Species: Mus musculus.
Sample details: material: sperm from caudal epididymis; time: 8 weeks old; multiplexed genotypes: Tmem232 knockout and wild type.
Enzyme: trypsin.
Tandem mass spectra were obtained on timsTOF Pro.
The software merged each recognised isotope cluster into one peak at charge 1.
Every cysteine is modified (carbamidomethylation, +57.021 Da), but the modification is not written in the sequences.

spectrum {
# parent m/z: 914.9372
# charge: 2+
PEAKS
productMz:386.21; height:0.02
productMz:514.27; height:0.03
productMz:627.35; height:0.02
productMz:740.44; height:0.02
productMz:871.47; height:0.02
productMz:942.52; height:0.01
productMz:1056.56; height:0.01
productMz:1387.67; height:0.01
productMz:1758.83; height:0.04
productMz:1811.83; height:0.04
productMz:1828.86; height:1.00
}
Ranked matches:
#1 APGGACMQNAMLLQPNR, probability 0.90
Modifications: only the fixed ones
Formula: C74H125N25O23S3
Monoisotopic mass: 1827.8542 Da
Organism: Mus musculus
Peak labels:
y3 386.21
y4 514.27
y5 627.35
y6 740.44
y7 871.47
y8 942.52
y9 1056.56
p 1828.86